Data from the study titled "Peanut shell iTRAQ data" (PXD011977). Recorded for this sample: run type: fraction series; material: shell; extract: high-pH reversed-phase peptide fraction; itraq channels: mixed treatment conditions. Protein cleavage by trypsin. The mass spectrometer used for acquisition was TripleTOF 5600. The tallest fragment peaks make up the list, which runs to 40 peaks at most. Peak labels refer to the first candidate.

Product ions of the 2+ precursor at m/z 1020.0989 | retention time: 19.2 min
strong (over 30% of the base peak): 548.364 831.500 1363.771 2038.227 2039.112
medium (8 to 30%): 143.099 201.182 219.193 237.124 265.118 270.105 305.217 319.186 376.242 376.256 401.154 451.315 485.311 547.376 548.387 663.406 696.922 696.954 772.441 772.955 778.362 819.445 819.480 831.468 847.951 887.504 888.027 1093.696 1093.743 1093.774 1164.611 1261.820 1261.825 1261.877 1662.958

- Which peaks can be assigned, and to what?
  m/z 237.124: a2
m/z 265.118: b2
m/z 270.105: internal PGD
m/z 451.315: y1
m/z 696.954: y7++
m/z 831.500: y10++
m/z 888.027: y11++
m/z 1093.743: y4
m/z 1261.825: y6

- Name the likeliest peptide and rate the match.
  TYLPGDMPAPLK(+304.21)K(+304.21)
Estimated confidence: 99%

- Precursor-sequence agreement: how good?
  Error in ppm: +4.2 (calculated m/z 1020.0946).

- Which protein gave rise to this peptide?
  Lipoxygenase (Ahy_B09g095845, A0A444XH89), residues 176 to 188 (shared; other genes: 1).